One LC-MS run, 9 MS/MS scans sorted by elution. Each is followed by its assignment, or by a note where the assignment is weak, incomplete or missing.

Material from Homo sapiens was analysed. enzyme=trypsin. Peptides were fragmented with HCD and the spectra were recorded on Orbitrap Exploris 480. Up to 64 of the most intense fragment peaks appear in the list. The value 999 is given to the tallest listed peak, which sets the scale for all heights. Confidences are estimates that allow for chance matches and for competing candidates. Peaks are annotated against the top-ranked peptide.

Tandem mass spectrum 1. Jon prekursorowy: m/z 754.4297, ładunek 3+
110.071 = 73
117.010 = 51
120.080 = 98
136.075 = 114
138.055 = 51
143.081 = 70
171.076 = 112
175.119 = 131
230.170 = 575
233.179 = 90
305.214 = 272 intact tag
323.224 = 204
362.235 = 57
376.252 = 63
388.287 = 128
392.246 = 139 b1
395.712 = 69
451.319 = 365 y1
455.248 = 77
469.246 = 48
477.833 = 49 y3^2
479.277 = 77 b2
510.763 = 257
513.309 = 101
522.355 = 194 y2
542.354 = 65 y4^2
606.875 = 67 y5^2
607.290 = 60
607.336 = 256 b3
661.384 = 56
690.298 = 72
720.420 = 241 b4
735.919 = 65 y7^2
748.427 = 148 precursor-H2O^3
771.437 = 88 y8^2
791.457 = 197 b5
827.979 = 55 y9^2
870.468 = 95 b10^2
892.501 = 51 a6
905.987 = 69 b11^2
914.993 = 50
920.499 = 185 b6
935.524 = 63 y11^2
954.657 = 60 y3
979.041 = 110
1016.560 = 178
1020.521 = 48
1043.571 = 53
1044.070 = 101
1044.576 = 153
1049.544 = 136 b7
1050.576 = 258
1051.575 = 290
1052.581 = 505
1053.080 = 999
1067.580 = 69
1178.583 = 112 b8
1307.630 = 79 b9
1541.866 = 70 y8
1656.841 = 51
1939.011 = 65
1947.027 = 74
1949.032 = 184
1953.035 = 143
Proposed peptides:
1. (tmtpro)-SSQLAEEEEK(tmtpro)AK(tmtpro): 0.99
PTMs: a TMTpro tag on the N-terminus, a TMTpro tag on K10 and a TMTpro tag on K12; Formula: C79[13C]21H168N18[15N]6O33; Share of listed intensity explained: 35%; Order not fixed by the main ion series: none

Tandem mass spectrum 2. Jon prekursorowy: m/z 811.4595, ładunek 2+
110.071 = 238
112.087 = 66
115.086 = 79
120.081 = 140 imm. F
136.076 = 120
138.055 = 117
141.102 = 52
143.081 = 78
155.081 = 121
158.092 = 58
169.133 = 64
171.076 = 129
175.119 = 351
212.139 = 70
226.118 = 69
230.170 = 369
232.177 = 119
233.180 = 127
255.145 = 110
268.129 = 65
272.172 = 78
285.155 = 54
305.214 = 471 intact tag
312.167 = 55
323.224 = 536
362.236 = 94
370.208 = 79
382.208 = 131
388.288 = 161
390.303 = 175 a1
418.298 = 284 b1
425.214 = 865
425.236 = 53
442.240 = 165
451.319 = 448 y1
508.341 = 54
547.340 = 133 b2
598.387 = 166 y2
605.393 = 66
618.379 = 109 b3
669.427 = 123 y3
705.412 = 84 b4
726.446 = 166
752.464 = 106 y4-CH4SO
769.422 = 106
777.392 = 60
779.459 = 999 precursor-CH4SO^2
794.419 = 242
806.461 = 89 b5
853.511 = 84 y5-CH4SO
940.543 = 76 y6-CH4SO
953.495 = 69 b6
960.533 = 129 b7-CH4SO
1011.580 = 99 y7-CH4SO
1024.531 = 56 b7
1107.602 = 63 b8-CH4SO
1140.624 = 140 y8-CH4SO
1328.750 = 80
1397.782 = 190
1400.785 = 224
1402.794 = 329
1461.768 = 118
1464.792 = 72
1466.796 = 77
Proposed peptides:
1. (tmtpro)-IQ(deam)ASTM(ox)AFK(tmtpro): 0.99
PTMs: a TMTpro tag on the N-terminus, deamidation on Q2, oxidation on M6 and a TMTpro tag on K9; Formula: C60[13C]14H122N12[15N]4O21S; Share of listed intensity explained: 39%; Order not fixed by the main ion series: none

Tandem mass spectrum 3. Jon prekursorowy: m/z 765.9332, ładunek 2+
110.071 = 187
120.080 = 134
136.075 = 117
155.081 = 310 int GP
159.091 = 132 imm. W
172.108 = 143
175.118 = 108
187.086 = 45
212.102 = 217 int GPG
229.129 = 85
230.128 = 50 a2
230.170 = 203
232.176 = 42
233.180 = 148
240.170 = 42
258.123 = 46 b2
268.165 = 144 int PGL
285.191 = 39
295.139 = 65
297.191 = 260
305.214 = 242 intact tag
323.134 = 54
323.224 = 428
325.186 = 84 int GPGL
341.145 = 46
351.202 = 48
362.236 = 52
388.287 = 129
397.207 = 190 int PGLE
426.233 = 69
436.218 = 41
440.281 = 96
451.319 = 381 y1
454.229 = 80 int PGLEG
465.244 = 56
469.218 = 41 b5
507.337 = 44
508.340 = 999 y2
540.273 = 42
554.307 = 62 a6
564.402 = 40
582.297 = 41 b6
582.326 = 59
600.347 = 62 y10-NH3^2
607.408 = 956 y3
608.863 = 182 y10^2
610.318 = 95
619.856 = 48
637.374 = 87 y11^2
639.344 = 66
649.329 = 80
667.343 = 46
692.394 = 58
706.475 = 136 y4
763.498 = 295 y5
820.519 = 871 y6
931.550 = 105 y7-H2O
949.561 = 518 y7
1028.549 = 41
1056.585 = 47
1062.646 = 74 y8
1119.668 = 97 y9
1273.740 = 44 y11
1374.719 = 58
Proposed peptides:
1. AWGPGLEGGVVGK(tmtpro): 0.99
PTMs: a TMTpro tag on K13; Formula: C64[13C]7H112N16[15N]2O19; Share of listed intensity explained: 66%; Order not fixed by the main ion series: A1-W2

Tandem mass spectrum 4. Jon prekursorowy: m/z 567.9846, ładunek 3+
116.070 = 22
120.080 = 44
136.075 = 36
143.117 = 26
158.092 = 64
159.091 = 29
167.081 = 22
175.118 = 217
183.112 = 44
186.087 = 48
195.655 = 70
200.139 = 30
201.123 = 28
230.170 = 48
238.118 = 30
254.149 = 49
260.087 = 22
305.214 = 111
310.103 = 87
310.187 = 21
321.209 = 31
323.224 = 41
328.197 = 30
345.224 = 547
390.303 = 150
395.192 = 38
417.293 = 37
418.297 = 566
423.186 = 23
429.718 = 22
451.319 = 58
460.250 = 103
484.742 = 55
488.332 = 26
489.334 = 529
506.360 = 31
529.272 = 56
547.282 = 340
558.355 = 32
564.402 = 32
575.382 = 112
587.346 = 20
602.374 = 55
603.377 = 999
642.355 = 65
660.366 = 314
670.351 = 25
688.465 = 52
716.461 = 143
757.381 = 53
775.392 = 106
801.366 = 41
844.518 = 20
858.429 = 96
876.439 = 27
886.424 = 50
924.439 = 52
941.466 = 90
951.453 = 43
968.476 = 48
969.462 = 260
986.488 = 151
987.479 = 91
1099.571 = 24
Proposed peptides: unidentified

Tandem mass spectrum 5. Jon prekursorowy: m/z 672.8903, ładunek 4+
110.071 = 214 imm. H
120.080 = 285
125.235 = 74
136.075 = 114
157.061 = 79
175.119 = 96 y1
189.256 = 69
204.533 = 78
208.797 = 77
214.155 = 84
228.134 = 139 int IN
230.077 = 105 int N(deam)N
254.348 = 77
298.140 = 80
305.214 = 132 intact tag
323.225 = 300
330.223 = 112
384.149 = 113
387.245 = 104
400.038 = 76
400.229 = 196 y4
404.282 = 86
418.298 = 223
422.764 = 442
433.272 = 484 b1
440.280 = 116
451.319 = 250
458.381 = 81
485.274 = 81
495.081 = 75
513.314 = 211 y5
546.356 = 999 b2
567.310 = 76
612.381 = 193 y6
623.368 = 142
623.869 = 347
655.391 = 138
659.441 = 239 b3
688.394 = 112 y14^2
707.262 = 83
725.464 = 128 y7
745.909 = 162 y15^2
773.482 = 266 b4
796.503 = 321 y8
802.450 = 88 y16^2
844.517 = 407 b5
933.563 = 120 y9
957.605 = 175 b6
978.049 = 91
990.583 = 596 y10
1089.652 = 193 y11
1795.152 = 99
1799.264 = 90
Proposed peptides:
1. (tmtpro)-QLINALQIN(deam)NTAVGHALVLPAGR: 0.85
2. (tmtpro)-QLINALQINN(deam)TAVGHALVLPAGR: 0.05
PTMs: a TMTpro tag on the N-terminus and deamidation on N9; Formula: C113[13C]7H203N33[15N]2O34; Share of listed intensity explained: 57%; Order not fixed by the main ion series: N10-A12, P20-G22

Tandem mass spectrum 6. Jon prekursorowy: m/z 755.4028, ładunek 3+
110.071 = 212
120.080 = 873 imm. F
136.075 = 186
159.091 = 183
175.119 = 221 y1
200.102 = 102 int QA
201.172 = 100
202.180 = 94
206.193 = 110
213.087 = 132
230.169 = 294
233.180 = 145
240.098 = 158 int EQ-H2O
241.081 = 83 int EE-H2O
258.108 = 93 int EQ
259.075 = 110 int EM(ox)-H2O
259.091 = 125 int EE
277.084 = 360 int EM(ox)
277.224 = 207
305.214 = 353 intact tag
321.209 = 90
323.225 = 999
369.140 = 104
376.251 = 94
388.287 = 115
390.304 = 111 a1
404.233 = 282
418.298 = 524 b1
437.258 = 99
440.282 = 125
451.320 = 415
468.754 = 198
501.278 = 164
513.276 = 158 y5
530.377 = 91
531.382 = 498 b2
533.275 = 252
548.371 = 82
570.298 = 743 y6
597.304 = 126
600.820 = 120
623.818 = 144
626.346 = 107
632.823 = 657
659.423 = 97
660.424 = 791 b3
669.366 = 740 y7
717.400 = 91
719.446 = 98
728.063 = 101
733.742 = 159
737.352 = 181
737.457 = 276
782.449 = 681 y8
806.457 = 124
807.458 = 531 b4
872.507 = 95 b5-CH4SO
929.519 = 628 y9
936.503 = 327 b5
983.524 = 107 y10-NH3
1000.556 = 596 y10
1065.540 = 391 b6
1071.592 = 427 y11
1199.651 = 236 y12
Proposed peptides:
1. (tmtpro)-LLEM(ox)EEQAAFLVGSAT(-h2o)PR: 0.50
2. (tmtpro)-LLEM(ox)EEQAAFLVGS(-h2o)ATPR: 0.40

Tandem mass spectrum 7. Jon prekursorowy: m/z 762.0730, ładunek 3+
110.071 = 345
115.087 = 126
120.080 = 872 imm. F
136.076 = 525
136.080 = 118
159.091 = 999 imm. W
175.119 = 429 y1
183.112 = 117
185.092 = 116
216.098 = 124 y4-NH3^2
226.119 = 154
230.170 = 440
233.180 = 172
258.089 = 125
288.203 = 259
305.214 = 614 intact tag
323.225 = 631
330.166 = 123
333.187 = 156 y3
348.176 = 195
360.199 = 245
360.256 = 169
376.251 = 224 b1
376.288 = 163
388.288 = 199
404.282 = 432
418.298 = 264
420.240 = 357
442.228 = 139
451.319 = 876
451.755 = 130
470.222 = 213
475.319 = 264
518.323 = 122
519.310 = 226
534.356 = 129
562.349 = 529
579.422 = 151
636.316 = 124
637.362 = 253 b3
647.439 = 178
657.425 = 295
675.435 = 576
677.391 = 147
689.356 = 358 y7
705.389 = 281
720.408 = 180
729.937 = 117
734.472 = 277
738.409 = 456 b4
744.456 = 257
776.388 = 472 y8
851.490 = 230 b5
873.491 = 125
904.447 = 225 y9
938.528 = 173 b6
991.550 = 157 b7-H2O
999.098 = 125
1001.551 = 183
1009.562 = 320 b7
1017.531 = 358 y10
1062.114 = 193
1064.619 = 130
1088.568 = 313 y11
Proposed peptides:
1. (tmtpro)-AFNTISAWALQSGALDASR at M+1: 0.99
PTMs: a TMTpro tag on the N-terminus; Formula: C95[13C]7H160N26[15N]2O31; Share of listed intensity explained: 37%; Order not fixed by the main ion series: F2-N3, G13-D16, A17-S18

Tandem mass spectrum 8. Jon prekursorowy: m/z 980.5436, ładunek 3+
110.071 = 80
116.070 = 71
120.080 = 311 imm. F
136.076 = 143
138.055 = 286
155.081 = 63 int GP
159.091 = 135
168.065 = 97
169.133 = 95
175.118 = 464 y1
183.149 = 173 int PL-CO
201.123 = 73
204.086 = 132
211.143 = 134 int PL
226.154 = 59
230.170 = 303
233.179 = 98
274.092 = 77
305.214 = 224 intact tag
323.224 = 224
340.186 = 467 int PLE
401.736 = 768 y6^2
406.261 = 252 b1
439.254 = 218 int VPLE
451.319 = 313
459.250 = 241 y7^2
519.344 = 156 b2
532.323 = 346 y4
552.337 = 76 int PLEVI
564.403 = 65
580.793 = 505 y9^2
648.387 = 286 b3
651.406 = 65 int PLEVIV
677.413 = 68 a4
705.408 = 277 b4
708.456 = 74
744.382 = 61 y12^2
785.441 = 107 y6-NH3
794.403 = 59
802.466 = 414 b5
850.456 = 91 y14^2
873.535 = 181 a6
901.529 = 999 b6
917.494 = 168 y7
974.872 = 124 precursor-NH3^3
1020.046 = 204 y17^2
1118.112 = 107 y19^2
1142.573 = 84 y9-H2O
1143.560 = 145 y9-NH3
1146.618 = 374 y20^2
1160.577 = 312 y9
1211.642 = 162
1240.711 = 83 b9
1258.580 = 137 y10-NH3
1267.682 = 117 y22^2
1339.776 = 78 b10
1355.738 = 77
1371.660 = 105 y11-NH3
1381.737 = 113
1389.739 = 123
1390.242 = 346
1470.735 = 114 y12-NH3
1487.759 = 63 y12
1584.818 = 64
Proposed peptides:
1. (tmtpro)-TLEGPVPLEVIVIDQN(deam)DNRPIFR: 0.98
PTMs: a TMTpro tag on the N-terminus and deamidation on N16; Formula: C126[13C]7H216N32[15N]2O40; Share of listed intensity explained: 74%; Order not fixed by the main ion series: P7-E9, V12-D14, Q15-N16, N18-R19, P20-F22

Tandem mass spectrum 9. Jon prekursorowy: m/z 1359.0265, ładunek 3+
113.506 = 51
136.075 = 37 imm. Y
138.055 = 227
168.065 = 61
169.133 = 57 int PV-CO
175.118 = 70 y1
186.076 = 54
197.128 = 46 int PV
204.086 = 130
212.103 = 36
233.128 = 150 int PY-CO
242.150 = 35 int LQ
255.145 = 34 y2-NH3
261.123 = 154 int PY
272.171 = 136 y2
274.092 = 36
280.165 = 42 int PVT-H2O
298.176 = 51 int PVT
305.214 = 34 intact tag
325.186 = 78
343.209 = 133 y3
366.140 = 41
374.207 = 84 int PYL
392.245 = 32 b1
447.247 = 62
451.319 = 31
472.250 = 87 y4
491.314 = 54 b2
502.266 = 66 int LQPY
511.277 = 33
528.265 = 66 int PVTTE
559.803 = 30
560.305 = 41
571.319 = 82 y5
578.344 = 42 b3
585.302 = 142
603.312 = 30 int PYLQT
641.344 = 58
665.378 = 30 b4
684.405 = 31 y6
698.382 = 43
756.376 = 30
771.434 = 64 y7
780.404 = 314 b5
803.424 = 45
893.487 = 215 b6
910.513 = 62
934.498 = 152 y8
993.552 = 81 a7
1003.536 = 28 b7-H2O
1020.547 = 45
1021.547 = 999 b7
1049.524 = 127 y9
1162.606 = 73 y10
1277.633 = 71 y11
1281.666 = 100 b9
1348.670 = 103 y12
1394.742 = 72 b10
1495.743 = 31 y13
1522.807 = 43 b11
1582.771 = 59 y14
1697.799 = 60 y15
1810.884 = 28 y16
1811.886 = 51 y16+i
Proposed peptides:
1. (tmtpro)-SVSSDLQPYLQTLPVTTEIDSFADIDYSLVEAPR at M+1: 0.99
PTMs: a TMTpro tag on the N-terminus; Formula: C176[13C]7H286N40[15N]2O62; Share of listed intensity explained: 76%; Order not fixed by the main ion series: P8-Y9, T12-E18